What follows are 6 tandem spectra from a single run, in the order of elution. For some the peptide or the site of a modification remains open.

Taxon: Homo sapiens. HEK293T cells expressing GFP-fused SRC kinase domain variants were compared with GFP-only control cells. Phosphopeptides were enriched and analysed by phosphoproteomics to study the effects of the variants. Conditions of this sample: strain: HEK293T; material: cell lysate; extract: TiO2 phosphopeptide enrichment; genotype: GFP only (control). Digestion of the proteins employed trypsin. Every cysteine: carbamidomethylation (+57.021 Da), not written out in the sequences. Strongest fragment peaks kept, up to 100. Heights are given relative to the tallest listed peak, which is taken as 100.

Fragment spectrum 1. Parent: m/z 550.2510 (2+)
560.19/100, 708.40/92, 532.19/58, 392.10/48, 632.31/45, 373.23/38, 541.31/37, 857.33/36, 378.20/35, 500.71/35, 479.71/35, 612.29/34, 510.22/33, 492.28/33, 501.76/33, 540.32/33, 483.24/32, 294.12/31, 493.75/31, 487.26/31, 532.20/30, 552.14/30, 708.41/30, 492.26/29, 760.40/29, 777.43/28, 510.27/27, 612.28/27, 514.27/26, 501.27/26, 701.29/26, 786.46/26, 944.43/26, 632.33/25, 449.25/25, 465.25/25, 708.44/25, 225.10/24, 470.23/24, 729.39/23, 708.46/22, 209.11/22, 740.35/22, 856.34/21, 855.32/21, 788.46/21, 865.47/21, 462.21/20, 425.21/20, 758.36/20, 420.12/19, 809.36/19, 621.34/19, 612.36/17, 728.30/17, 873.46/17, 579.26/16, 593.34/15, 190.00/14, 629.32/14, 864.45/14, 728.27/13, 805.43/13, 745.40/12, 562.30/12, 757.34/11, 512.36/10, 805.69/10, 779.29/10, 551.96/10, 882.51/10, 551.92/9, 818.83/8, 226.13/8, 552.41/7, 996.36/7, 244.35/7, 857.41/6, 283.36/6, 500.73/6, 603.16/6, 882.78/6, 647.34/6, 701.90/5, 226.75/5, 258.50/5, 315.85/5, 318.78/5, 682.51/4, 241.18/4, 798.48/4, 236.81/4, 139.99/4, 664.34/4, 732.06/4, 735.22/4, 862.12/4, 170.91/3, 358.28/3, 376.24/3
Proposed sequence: HSS(ph)PAPAQPK 0.95
Monoisotopic mass: 1098.4859 Da
Order not fixed by the main ion series: H1-S2, P4-A5, P6-A7, P9-K10
Marked peaks:
  225.10 b2
  294.12 b3-98
  392.10 b3
  462.21 b5-98
  501.27 prec-98^2+
  540.32 y5
  560.19 b5
  562.30 internal PAPAQP
  708.40 y7
  728.27 b7
  758.36 b8-98
  777.43 y8-98
  856.34 b8
  864.45 y9-98
  944.43 y9-18

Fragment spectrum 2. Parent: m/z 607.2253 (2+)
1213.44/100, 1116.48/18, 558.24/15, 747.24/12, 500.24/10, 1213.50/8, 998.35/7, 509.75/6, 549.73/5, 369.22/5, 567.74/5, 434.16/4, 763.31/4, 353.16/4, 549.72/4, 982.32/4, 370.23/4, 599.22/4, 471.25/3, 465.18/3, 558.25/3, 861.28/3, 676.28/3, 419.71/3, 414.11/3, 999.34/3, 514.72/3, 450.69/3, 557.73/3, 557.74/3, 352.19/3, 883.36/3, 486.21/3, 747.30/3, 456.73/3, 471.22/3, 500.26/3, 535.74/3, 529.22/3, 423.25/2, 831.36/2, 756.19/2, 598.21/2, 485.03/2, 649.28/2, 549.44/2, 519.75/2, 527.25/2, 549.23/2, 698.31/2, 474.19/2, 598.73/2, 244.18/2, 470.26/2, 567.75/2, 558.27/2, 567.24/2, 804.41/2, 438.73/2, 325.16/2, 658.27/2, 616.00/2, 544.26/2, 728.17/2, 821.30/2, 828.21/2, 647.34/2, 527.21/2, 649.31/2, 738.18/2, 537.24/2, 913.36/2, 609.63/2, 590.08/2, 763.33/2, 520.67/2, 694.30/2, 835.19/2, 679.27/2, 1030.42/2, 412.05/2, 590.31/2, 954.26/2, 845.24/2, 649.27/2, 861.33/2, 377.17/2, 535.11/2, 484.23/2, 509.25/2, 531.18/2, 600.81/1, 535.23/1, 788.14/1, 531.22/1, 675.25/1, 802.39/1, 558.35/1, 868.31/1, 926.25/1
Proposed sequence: SGAHS(ph)SAS(ph)PPR 0.60 / SGAHS(ph)S(ph)ASPPR 0.25 / SGAHSS(ph)AS(ph)PPR 0.10
Marked peaks (first sequence):
  325.16 a4
  352.19 y3-17
  353.16 b4
  369.22 y3
  414.11 b8-18^2+
  450.69 y8-98^2+
  486.21 y9-98^2+
  514.72 y10-98^2+
  558.24 prec-98^2+
  598.21 prec-18^2+
  676.28 y6-18
  694.30 y6
  747.24 b8-98
  763.31 y7-98
  845.24 b8
  861.28 y7
  998.35 y8
  1213.44 prec

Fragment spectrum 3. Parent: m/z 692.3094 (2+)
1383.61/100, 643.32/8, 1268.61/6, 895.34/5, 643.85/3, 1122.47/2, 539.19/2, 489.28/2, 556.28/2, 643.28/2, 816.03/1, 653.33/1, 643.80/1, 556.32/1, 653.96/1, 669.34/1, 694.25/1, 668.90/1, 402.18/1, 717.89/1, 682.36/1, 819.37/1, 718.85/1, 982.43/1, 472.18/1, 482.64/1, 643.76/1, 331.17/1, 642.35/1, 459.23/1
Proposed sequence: SRS(ph)QPCVLNDK 0.45 / S(ph)RSQPCVLNDK 0.40
Marked peaks (first sequence):
  539.19 b4
  643.32 prec-98^2+
  895.34 b7
  1122.47 b9
  1383.61 prec

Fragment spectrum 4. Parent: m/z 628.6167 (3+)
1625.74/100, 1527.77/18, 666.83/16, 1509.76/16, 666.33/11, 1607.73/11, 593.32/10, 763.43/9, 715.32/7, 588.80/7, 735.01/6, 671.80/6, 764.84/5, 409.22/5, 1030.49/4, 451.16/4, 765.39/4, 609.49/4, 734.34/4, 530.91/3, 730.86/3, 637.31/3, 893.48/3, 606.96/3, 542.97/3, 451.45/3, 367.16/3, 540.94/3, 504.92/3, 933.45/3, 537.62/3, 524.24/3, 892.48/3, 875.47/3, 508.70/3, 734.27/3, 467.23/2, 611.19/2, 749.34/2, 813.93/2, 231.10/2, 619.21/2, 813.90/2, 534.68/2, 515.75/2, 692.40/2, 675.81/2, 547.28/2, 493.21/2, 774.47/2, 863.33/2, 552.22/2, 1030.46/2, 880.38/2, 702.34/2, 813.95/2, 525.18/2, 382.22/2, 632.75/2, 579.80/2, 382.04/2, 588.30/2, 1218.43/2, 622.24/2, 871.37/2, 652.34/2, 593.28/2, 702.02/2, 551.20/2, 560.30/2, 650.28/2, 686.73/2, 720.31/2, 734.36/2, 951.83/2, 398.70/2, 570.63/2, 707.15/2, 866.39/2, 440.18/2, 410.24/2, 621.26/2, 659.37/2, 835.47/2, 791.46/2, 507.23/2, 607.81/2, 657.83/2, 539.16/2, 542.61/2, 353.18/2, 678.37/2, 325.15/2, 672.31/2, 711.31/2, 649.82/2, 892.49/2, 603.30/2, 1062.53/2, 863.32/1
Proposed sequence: EEPVSS(ph)GPEEAVGKSSSK 0.90 / EEPVS(ph)SGPEEAVGKSSSK 0.05
Monoisotopic mass: 1882.8197 Da
Order not fixed by the main ion series: G7-P8, G13-K18
Marked peaks (first sequence):
  231.10 a2
  382.22 y8^2+
  451.16 internal PVSS(ph)
  524.24 b5-18
  588.30 y12^2+
  593.32 y6
  666.33 y14-98^2+
  666.83 y14-98^2+ M+1
  671.80 y13^2+
  692.40 y7
  715.32 y14^2+
  763.43 y8
  764.84 y15^2+
  863.32 b8
  892.48 y9
  1527.77 y16-98
  1607.73 y16-18
  1625.74 y16

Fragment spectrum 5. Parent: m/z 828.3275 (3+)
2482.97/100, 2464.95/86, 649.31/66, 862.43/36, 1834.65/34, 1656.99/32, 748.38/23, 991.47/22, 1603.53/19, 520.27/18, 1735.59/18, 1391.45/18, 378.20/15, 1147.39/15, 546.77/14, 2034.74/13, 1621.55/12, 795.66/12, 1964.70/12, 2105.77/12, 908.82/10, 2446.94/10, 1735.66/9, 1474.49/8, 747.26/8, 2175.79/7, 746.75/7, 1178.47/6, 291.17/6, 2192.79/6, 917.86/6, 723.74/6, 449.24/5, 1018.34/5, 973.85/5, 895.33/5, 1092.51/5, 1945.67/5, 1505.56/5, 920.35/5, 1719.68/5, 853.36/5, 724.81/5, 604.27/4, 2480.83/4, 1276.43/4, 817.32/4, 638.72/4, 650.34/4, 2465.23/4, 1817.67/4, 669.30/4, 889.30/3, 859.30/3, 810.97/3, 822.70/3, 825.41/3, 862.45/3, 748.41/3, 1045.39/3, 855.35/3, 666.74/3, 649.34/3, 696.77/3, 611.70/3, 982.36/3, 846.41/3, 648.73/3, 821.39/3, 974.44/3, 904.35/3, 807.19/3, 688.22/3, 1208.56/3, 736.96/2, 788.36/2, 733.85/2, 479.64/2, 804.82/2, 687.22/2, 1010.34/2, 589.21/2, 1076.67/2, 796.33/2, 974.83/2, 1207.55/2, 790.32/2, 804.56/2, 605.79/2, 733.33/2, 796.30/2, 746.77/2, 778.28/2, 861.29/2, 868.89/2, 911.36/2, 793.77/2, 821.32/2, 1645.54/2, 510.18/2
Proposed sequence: SKFDS(ph)DEEEEDTENVEAASSGK 0.60 / S(ph)KFDSDEEEEDTENVEAASSGK 0.40
Marked peaks (first sequence):
  291.17 y3
  378.20 y4
  449.24 y5
  520.27 y6
  546.77 y11^2+
  604.27 y12^2+
  638.72 b10^2+
  649.31 y7
  687.22 b11-18^2+
  724.81 y14-17^2+
  733.33 y14^2+
  746.75 b12^2+
  747.26 b12^2+ M+1
  748.38 y8
  795.66 prec-98^3+
  853.36 y16-18^2+
  859.30 b14-18^2+
  862.43 y9
  889.30 b7
  908.82 b15-18^2+
  911.36 y17-17^2+
  920.35 b8-98
  973.85 b16-17^2+
  974.44 y10-17
  982.36 b16^2+
  991.47 y10
  1018.34 b8
  1092.51 y11
  1147.39 b9
  1178.47 b10-98
  1207.55 y12
  1208.56 y12 M+1
  1276.43 b10
  1391.45 b11
  1474.49 b12-18
  1603.53 b13-18
  1621.55 b13
  1735.59 b14
  1834.65 b15
  1945.67 b16-18
  2034.74 b17
  2105.77 b18
  2175.79 b19-17
  2192.79 b19
  2482.97 prec

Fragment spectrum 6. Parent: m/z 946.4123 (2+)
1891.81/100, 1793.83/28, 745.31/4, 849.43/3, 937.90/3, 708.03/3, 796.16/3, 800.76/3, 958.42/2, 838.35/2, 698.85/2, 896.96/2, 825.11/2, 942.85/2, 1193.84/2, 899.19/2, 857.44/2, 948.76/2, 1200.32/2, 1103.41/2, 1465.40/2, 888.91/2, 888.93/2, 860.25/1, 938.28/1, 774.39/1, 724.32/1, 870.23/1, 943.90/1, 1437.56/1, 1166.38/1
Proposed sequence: LRGQS(ph)TDS(ph)LPQTICR 0.40 / LRGQST(ph)DS(ph)LPQTICR 0.20
Marked peaks (first sequence):
  774.39 y6
  838.35 b7
  937.90 prec-17^2+
  1437.56 y11
  1891.81 prec